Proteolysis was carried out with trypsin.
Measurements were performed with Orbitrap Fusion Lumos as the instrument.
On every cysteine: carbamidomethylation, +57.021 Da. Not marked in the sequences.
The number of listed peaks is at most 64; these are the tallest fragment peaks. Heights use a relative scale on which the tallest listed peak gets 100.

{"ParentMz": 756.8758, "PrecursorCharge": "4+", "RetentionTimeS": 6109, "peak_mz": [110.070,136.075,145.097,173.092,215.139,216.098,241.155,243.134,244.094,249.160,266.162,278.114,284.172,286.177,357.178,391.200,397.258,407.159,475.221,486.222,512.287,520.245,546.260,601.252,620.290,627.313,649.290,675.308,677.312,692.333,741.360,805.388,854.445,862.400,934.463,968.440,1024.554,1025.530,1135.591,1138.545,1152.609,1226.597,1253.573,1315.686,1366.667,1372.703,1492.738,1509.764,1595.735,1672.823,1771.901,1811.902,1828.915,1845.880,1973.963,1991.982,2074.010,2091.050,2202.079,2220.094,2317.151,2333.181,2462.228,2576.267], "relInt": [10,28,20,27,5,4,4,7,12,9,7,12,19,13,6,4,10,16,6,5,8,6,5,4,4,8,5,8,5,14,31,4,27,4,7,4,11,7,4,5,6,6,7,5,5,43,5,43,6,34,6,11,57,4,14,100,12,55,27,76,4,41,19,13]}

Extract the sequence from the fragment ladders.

For the precursor at m/z 756.8758 in charge state 4+, the neutral mass is 3023.474 Da.

y ions, from the C-terminus, starting at water plus a proton (19.018):
y2 284.172: +265.154 = a gap consistent with H + K
y3 397.258: +113.086 = L/I
y4 512.287: +115.029 = D
y5 627.313: +115.026 = D
y6 741.360: +114.047 = N
y7 854.445: +113.085 = L/I
y9 1024.554: +170.109 = a gap consistent with A + V, or G + L/I
y10 1152.609: +128.055 = Q
y11 1315.686: +163.077 = Y
y12 1372.703: +57.017 = G
y13 1509.764: +137.061 = H
y14 1672.823: +163.059 = Y
y15 1771.901: +99.078 = V
y16 1828.915: +57.014 = G
y17 1991.982: +163.067 = Y
y18 2091.050: +99.068 = V
y19 2220.094: +129.044 = E
y20 2333.181: +113.087 = L/I
y21 2462.228: +129.047 = E
y22 2576.267: +114.039 = N
How far from the last y ion to MH+? 448.21 = a gap that this step does not resolve

b ions read from the N-terminal end; the starting point is a proton (1.007):
b2 173.092: +172.085 = a gap consistent with A + T
b3 286.177: +113.085 = L/I
b(n) 692.333: +406.156 = a gap that this step does not resolve
b(n) 934.463: +242.130 = a gap consistent with E + L/I, or K + N

Across the two ladders, b 286.177 to the complement of y 2576.267: 163.04 = Y

That gives [172.085 Da]LYNELEVYGVYHGYQ[170.109 Da]LNDDL[265.154 Da]; these steps do not settle the rest. L is written for L/I.

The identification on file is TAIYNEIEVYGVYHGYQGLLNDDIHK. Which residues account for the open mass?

TA weighs 172.085, for the gap of 172.085.
GL weighs 170.106, for the gap of 170.109.
HK weighs 265.154, for the gap of 265.154.
Calculated mass 3023.467 Da; observed 3023.474 Da.

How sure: near certain
Ion assignments:
* 110.070 = immonium H
* 136.075 = immonium Y
* 145.097 = a_2
* 173.092 = b_2
* 215.139 = int EI-28
* 243.134 = int EI
* 244.094 = int NE
* 266.162 = y_2-18
* 278.114 = int YN
* 284.172 = y_2
* 286.177 = b_3
* 357.178 = int NEI
* 391.200 = int IYN
* 397.258 = y_3
* 407.159 = int YNE
* 486.222 = int NEIE
* 512.287 = y_4
* 520.245 = int IYNE
* 546.260 = b_5-17
* 627.313 = y_5
* 675.308 = b_6-17
* 692.333 = b_6
* 741.360 = y_6
* 854.445 = y_7
* 934.463 = b_8
* 1024.554 = y_9
* 1135.591 = y_10-17
* 1152.609 = y_10
* 1315.686 = y_11
* 1372.703 = y_12
* 1492.738 = y_13-17
* 1509.764 = y_13
* 1672.823 = y_14
* 1771.901 = y_15
* 1811.902 = y_16-17
* 1828.915 = y_16
* 1973.963 = y_17-18
* 1991.982 = y_17
* 2074.010 = y_18-17
* 2091.050 = y_18
* 2202.079 = y_19-18
* 2220.094 = y_19
* 2333.181 = y_20
* 2462.228 = y_21
* 2576.267 = y_22